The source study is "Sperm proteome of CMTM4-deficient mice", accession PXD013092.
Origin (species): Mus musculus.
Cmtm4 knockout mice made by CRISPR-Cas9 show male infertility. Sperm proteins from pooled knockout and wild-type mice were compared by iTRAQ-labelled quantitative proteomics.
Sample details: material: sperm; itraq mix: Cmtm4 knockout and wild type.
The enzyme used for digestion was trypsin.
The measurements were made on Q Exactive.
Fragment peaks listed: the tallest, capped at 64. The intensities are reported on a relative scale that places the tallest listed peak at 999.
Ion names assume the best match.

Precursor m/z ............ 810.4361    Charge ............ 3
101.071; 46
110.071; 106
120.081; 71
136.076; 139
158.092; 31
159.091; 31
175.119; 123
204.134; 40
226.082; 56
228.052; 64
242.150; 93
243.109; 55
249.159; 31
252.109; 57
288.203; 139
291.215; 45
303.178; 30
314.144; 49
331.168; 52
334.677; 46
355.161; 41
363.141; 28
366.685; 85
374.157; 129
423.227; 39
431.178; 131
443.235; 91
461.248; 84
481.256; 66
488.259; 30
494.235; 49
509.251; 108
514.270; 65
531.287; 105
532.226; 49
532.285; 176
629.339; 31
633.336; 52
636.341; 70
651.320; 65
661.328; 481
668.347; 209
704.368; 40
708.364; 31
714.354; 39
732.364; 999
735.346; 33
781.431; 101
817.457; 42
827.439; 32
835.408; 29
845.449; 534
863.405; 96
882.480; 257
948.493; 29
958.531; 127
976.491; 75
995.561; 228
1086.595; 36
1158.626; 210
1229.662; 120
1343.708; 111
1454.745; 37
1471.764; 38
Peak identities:
- 101.07: immonium Q
- 110.07: immonium H
- 136.08: immonium Y
- 158.09: y(1)-NH3+
- 175.12: y(1)+
- 242.15: internal LQ
- 243.11: internal QN
- 252.11: internal HN
- 288.20: y(2)+
- 303.18: b(2)+
- 314.14: internal QNA
- 334.68: y(5)++
- 443.24: b(4)-H2O+
- 461.25: b(4)+
- 494.24: internal IHNE
- 514.27: b(5)-H2O+
- 531.29: y(4)+
- 532.29: b(5)+
- 633.34: a(6)+
- 651.32: y(5)-NH3+
- 661.33: b(6)+
- 668.35: y(5)+
- 704.37: a(7)+
- 714.35: b(7)-H2O+
- 732.36: b(7)+
- 781.43: y(6)+
- 817.46: a(8)+
- 827.44: b(8)-H2O+
- 845.45: b(8)+
- 882.48: y(7)+
- 958.53: b(9)+
- 995.56: y(8)+
- 1086.60: b(10)+
- 1158.63: y(9)+
- 1229.66: y(10)+
- 1343.71: y(11)+
- 1454.75: y(12)-NH3+
- 1471.76: y(12)+
Top candidate: (+144.10)-GTGTAEALLQNAYLTIHNELR 0.99
PTMs: an iTRAQ 4-plex tag on the N-terminus
Molecular formula: C103[13C]3H173N30[15N]O34
Matched intensity: 78%
Bonds covered: 17 of 20
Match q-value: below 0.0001
From protein: A-kinase anchor protein 3 (Akap3, O88987)
Location: 733-753
Taxon: Mus musculus
Neutral mass: 2428.286 Da
Order not fixed by the main ion series: G1-T2, G3-T4, N18-E19